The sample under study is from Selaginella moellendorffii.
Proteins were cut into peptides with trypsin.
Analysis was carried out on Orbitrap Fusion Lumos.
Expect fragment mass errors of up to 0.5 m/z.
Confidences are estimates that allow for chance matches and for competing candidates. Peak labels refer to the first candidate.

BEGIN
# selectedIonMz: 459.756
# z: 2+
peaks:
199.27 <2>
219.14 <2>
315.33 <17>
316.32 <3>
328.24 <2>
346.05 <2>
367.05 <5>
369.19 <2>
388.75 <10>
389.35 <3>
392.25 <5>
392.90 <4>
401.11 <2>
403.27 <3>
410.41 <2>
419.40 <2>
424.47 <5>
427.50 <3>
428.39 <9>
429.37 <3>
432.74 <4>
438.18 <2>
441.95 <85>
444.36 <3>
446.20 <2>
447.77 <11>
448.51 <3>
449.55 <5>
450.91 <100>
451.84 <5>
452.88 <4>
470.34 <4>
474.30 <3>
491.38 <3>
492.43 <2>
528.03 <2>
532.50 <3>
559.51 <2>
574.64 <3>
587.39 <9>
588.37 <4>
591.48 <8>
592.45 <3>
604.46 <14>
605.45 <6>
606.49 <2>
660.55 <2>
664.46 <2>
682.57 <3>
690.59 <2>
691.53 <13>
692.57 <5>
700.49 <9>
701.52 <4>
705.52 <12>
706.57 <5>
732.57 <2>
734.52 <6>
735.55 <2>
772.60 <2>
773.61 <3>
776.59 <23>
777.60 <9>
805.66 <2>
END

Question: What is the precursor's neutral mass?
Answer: 917.497 Da; that is (m/z − 1.00728) times 2.

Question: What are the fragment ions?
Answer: 315.33 = y3, 328.24 = b4, 388.75 = y7++, 410.41 = y4-H2O, 428.39 = y4, 429.37 = y4 isotope, 450.91 = precursor-H2O++, 474.30 = b5-NH3, 491.38 = b5, 587.39 = b6-NH3, 588.37 = b6-NH3 isotope, 591.48 = y5, 592.45 = y5 isotope, 604.46 = b6, 605.45 = b6 isotope, 701.52 = b7, 705.52 = y6, 706.57 = y6 isotope, 772.60 = b8, 776.59 = y7, 777.60 = y7 isotope

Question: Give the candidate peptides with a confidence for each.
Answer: AAANYIPAK
Est. probability: 99%

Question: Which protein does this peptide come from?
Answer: ER membrane protein complex subunit 3 (SELMODRAFT_179181, D8SEY5), residues 62 to 70.

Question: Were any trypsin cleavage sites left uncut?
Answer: No, none.

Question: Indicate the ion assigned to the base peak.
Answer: Assignment for m/z 450.91: precursor-H2O++, i.e. the whole peptide after loss of water.